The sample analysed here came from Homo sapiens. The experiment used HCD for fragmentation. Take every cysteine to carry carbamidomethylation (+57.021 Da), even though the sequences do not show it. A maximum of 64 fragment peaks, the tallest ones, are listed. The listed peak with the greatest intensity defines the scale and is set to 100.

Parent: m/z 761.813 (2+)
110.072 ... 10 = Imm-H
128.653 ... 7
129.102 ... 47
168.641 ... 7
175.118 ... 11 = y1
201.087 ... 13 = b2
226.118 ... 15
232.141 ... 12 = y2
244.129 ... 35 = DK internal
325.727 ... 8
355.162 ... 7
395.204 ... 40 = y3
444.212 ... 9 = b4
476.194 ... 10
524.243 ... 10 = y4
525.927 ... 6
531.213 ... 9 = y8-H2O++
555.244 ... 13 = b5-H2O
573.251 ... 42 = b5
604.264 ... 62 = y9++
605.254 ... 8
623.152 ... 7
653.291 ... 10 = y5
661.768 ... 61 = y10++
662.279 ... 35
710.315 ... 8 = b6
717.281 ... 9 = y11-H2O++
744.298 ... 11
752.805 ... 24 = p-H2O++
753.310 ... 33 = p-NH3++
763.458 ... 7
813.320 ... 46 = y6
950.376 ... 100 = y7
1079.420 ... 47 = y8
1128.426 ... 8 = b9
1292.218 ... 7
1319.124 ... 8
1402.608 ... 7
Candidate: AEDKEHCEEYGR [0.99]
PTMs: only the fixed ones
Elemental formula: C61H91N19O25S
Source protein: RNA-splicing ligase RtcB homolog (RTCB, Q9Y3I0)
Protein positions: 187-198
Species: Homo sapiens
Order not fixed by the main ion series: A1-E2